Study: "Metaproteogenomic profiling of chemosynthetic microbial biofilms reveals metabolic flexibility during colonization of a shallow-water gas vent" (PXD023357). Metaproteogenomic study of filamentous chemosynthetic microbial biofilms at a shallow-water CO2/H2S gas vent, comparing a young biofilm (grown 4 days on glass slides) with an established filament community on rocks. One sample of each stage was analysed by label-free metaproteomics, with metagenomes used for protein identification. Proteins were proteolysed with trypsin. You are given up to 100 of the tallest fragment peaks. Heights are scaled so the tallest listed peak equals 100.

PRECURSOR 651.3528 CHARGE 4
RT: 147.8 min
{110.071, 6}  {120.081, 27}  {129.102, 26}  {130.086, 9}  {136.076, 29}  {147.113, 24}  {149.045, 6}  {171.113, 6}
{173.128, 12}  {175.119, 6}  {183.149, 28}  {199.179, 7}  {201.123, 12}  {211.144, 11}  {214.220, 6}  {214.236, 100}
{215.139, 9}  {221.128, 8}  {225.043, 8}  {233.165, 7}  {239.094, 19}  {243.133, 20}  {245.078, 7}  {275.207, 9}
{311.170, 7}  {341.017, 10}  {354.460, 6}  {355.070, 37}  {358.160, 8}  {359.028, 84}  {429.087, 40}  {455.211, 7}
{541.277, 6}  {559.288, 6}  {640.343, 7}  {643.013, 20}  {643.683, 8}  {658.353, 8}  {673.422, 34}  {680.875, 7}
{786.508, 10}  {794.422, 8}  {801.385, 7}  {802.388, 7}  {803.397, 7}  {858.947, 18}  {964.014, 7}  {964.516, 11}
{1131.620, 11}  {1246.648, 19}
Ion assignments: 120.081 Imm-F; 129.102 y(1)-18; 130.086 y(1)-17; 147.113 y(1); 221.128 a(2); 275.207 y(2); 358.160 int. IED; 455.211 int. PIED; 559.288 b(6)-18; 643.013 y(17)^3; 658.353 b(7)-18; 673.422 y(6); 786.508 y(7); 794.422 y(14)^2; 858.947 y(15)^2; 964.014 y(17)^2; 964.516 y(17)^2 13C; 1131.620 y(10); 1246.648 y(11)
Matches: {"FTTVAGVPIEDLLDSEEIGEIVKK": 0.90}
Elemental formula: C117H192N26O40 | Precursor mass error: +1.2 ppm | Share of listed intensity explained: 34% | Backbone bonds with an ion: 9 of 23